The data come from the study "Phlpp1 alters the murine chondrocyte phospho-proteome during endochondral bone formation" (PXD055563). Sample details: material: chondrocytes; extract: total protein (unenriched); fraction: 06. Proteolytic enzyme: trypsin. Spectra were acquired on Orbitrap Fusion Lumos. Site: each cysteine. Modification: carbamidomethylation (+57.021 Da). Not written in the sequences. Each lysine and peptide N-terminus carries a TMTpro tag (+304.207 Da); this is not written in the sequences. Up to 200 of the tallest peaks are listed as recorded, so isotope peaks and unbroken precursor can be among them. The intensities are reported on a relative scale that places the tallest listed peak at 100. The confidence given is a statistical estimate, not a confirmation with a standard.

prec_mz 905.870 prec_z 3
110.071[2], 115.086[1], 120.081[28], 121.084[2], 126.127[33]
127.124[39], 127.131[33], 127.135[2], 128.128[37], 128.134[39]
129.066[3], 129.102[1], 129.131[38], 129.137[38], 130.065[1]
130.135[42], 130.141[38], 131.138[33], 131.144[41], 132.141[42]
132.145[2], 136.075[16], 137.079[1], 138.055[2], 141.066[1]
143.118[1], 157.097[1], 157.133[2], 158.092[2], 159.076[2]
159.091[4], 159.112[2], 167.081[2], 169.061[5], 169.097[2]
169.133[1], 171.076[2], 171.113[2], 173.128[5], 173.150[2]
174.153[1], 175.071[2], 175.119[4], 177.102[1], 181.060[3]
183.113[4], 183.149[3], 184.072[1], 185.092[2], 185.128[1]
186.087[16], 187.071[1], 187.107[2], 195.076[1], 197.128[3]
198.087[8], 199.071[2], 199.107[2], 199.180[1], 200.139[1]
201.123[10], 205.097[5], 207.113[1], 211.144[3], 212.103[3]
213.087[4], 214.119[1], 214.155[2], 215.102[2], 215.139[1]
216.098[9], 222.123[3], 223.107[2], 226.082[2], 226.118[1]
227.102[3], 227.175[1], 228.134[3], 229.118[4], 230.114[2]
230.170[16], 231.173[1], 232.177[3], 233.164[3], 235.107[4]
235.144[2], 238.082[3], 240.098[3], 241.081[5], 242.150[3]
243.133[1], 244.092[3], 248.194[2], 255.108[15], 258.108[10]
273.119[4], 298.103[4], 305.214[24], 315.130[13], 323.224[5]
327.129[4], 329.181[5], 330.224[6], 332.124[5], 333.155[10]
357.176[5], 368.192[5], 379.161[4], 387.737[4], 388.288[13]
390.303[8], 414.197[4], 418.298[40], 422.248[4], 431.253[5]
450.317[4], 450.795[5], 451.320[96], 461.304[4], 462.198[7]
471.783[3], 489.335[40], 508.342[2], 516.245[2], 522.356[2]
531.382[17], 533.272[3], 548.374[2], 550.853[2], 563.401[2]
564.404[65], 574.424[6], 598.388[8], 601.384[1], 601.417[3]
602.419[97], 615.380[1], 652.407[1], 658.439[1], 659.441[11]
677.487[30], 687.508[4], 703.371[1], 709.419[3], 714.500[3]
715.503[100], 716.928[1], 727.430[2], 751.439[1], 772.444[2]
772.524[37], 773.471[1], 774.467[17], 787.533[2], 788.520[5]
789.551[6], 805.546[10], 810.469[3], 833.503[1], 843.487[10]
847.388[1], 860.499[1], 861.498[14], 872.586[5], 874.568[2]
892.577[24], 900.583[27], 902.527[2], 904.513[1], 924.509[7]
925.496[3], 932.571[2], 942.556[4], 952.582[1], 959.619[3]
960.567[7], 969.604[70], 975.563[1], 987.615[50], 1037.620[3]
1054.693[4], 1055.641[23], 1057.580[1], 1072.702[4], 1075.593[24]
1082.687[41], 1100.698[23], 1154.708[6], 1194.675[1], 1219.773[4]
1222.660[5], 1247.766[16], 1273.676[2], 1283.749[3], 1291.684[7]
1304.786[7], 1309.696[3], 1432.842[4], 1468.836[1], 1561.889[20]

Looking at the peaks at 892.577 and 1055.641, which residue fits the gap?
The spacing comes out at 163.064. That corresponds to tyrosine (Y), residue mass 163.063.

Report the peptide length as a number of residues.
The peptide is 19 residues long.

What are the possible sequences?
LALIGQSLFGQEVYSQLLK [99%]

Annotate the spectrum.
120.081 (F immonium); 121.084 (F immonium isotope); 126.127 (reporter ion); 127.124 (reporter ion); 127.131 (reporter ion); 127.135 (reporter ion); 128.128 (reporter ion); 128.134 (reporter ion); 129.131 (reporter ion); 129.137 (reporter ion); 130.135 (reporter ion); 130.141 (reporter ion); 131.138 (reporter ion); 131.144 (reporter ion); 132.141 (reporter ion); 132.145 (reporter ion); 136.075 (Y immonium); 137.079 (Y immonium isotope); 143.118 (internal IG-CO); 157.133 (internal AL-CO); 158.092 (internal GQ-CO); 171.113 (internal IG); 173.128 (internal SL-CO); 177.102 (internal FG-CO); 183.113 (internal SL-H2O); 185.128 (internal AL); 186.087 (internal GQ); 198.087 (internal QS-H2O); 199.180 (internal LI-CO); 201.123 (internal SL); 205.097 (internal FG); 214.155 (internal QL-CO); 216.098 (internal QS); 227.175 (internal LI); 229.118 (internal EV); 230.114 (internal QE-CO); 240.098 (internal QE-H2O); 242.150 (internal QL); 255.108 (internal GQS-H2O); 258.108 (internal QE); 273.119 (internal GQS); 305.214 (intact tag); 315.130 (internal GQE); 329.181 (internal QSL); 333.155 (internal FGQ); 357.176 (internal QEV); 379.161 (internal YSQ); 390.303 (a1); 414.197 (internal GQEV); 418.298 (b1); 451.320 (y1); 462.198 (internal FGQE); 489.335 (b2); 564.404 (y2); 574.424 (a3); 602.419 (b3); 677.487 (y3); 687.508 (a4); 715.503 (b4); 772.524 (b5); 787.533 (y4-H2O); 788.520 (y4-NH3); 805.546 (y4); 872.586 (a6); 874.568 (y5-H2O); 892.577 (y5); 900.583 (b6); 959.619 (a7); 969.604 (b7-H2O); 987.615 (b7); 1055.641 (y6); 1072.702 (a8); 1082.687 (b8-H2O); 1100.698 (b8); 1154.708 (y7); 1219.773 (a9); 1247.766 (b9); 1283.749 (y8); 1304.786 (b10); 1432.842 (b11); 1468.836 (y10); 1561.889 (b12)